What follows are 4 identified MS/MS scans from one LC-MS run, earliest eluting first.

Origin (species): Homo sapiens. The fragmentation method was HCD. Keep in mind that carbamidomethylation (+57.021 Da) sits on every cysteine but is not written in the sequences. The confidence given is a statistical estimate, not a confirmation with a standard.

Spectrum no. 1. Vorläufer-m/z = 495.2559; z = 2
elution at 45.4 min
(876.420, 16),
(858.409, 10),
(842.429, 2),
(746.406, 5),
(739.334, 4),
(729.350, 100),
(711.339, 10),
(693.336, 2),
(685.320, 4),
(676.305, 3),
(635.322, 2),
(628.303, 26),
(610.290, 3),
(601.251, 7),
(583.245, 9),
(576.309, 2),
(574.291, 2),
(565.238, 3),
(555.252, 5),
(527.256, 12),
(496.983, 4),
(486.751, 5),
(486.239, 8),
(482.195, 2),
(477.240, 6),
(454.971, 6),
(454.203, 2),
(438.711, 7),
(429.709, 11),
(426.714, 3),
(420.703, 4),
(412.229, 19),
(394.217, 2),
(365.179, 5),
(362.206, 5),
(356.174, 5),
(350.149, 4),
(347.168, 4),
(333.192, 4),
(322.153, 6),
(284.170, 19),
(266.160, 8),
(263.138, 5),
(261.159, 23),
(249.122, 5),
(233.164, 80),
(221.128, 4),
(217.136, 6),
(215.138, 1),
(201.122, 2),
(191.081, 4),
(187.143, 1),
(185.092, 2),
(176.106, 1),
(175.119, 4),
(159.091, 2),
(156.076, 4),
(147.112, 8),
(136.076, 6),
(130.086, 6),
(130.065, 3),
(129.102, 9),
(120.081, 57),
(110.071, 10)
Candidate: LFTTDGAHK
Estimated probability: 99%
Also possible: none in contention
Chemical formula: C44H68N12O14 | Matched intensity: 76% | Cleavages seen: 7 of 8 | Protein's organism: Homo sapiens | Order not shown by the fragments: G6-A7
Annotated peaks: y(7) at 729.350, a(2) at 233.164, Imm-F at 120.081, y(6) at 628.303, b(2) at 261.159, y(4) at 412.229, y(2) at 284.170, y(8) at 876.420, y(5) at 527.256, y(8)-H2O 2+ at 429.709, y(7)-H2O at 711.339, Imm-H at 110.071, y(8)-H2O at 858.409, y(1)-H2O at 129.102, y(1) at 147.112, y(2)-H2O at 266.160, y(8) 2+ at 438.711, y(1)-NH3 at 130.086, y(7)-H2O 2+ at 356.174, y(7) 2+ at 365.179, b(3) at 362.206, int. FT at 249.122, int. FT-CO at 221.128, y(6)-H2O at 610.290, y(4)-H2O at 394.217

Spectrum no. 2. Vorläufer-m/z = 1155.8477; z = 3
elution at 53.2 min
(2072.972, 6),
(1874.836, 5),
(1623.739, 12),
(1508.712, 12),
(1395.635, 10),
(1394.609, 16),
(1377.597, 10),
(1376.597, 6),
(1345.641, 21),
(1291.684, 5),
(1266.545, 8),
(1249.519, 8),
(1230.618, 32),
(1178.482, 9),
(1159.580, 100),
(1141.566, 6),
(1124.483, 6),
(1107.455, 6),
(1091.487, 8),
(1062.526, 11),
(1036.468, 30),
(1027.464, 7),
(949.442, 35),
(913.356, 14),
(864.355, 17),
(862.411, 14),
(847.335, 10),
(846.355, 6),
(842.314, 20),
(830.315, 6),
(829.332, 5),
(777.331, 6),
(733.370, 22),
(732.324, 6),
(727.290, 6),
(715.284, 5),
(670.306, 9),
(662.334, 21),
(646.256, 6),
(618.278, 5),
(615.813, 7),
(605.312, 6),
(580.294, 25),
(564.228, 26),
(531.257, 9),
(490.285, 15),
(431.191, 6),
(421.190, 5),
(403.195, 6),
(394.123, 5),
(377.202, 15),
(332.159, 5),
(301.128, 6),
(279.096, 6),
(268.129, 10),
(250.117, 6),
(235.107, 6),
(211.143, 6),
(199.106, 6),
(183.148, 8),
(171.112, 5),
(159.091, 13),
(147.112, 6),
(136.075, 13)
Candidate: AYWNGANSPYAAQPTSYDYDAPLSEAGDLTEK
Estimated probability: 99%
Also possible: none in contention
Chemical formula: C154H217N37O55 | Matched intensity: 83% | Cleavages seen: 21 of 31 | Protein's organism: Homo sapiens | Order not shown by the fragments: A1-Y2, N4-N7, P9-Y10, P14-Y17, T30-E31
Annotated peaks: y(11) at 1159.580, y(9) at 949.442, y(12) at 1230.618, y(19) 2+ at 1036.468, int. PTSYD at 564.228, y(11) 2+ at 580.294, y(7) at 733.370, y(13) at 1345.641, y(6) at 662.334, b(8) at 864.355, b(13) at 1394.609, y(3) at 377.202, y(4) at 490.285, y(8) at 862.411, Imm-W at 159.091, Imm-Y at 136.075, y(15) at 1623.739, y(14) at 1508.712, y(10) at 1062.526, b(8)-NH3 at 847.335, int. PYAAQ at 531.257, b(11)-NH3 at 1178.482, int. PL-CO at 183.148, y(20)-H2O 2+ at 1091.487, b(12) at 1266.545, b(12)-NH3 at 1249.519, y(19)-H2O 2+ at 1027.464, y(12) 2+ at 615.813, b(8)-H2O at 846.355, b(10)-NH3 at 1107.455, int. PL at 211.143, int. YD at 279.096, int. PYAA at 403.195, b(6)-NH3 at 646.256, y(11)-H2O at 1141.566, b(7) at 777.331, int. PT at 199.106, b(10) at 1124.483, int. WN at 301.128, y(5) at 605.312, int. PTSYDY at 727.290, y(1) at 147.112, b(2) at 235.107, b(13)-H2O at 1376.597, int. PYA at 332.159, int. DYD at 394.123, b(3) at 421.190, int. PT-CO at 171.112

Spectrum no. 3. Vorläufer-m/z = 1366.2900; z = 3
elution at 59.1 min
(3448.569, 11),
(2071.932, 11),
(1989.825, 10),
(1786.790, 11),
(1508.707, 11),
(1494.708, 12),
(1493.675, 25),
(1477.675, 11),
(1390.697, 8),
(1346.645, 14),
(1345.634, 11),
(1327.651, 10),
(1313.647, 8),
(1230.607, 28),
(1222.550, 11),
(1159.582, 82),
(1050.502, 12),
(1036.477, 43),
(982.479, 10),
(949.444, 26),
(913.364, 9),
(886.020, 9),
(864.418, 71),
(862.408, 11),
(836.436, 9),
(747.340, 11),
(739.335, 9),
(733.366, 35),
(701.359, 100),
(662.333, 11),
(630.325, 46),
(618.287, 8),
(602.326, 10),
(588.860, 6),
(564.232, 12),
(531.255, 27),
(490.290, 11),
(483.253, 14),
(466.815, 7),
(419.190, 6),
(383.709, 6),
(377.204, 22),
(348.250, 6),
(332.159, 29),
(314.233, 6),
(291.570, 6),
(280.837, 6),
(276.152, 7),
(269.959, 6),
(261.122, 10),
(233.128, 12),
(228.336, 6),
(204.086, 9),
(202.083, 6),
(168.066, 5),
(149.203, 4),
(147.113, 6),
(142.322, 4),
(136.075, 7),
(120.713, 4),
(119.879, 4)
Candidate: (ac)-IGGTNFAYWNGANSPYAAQPTSYDYDAPLSEAGDLTEK
Estimated probability: 90%
Also possible: none in contention
Chemical formula: C183H258N44O64 | Matched intensity: 46% | Cleavages seen: 14 of 37 | Protein's organism: Homo sapiens | Order not shown by the fragments: I1-Q19, P20-S22, Y23-D24, P28-L29, G33-D34
Annotated peaks: y(11) at 1159.582, y(19) 2+ at 1036.477, y(7) at 733.366, int. PYA at 332.159, y(12) at 1230.607, int. PYAAQ at 531.255, y(9) at 949.444, y(3) at 377.204, y(13) 13C at 1346.645, y(8) at 862.408, y(19) at 2071.932, y(14) at 1508.707, y(13) at 1345.634, y(4) at 490.290, y(6) at 662.333, y(32)-NH3 at 3448.569, b(14)-H2O at 1477.675, y(16) at 1786.790, y(13)-H2O at 1327.651, Imm-Y at 136.075, y(2) at 276.152, int. SPYA at 419.190, y(1) at 147.113

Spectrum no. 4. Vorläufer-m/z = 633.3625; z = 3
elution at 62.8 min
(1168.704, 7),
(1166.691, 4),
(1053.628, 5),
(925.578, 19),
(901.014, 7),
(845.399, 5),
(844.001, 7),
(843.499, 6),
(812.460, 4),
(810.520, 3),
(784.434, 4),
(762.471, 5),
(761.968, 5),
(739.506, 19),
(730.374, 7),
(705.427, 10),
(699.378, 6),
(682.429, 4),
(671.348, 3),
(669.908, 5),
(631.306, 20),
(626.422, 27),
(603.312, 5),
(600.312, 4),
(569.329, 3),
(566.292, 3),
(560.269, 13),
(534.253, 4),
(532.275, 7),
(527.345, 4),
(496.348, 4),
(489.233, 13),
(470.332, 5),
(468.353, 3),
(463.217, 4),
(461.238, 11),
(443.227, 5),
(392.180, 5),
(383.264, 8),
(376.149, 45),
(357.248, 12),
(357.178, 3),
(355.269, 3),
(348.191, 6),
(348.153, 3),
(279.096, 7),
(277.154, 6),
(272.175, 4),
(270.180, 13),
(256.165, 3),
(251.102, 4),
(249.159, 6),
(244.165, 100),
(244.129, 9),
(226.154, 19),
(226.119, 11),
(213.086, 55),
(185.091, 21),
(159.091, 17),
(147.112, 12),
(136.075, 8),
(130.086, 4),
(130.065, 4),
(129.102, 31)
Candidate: PDYLAAVDKWLGVLLPK
Estimated probability: 99%
Also possible: none in contention
Chemical formula: C92H144N20O23 | Matched intensity: 88% | Cleavages seen: 15 of 16 | Protein's organism: Homo sapiens | Order not shown by the fragments: G12-V13
Annotated peaks: y(2) at 244.165, b(2) at 213.086, b(3) at 376.149, y(1)-H2O at 129.102, y(6) at 626.422, a(2) at 185.091, b(6) at 631.306, y(7) at 739.506, y(2)-H2O at 226.154, y(8) at 925.578, Imm-W at 159.091, b(5) at 560.269, b(4) at 489.233, int. LGV at 270.180, y(3) at 357.248, y(1) at 147.112, a(4) at 461.238, y(13) 2+ at 705.427, int. DK at 244.129, int. LGVL at 383.264, Imm-Y at 136.075, a(5) at 532.275, y(15) 2+ 13C at 844.001, y(16) 2+ at 901.014, b(7) at 730.374, y(10) at 1168.704, int. DY at 279.096, y(15) 2+ at 843.499, int. YL-CO at 249.159, int. YL at 277.154, int. YLA at 348.191, int. DYL at 392.180, a(6) at 603.312, y(4) at 470.332, y(14) 2+ 13C at 762.471, b(8) at 845.399, y(14) 2+ at 761.968, y(12) 2+ at 669.908, int. DY-CO at 251.102, y(1)-NH3 at 130.086, int. DYLA at 463.217, y(9) 2+ at 527.345, int. LAA at 256.165, a(3) at 348.153, int. AAVD at 357.178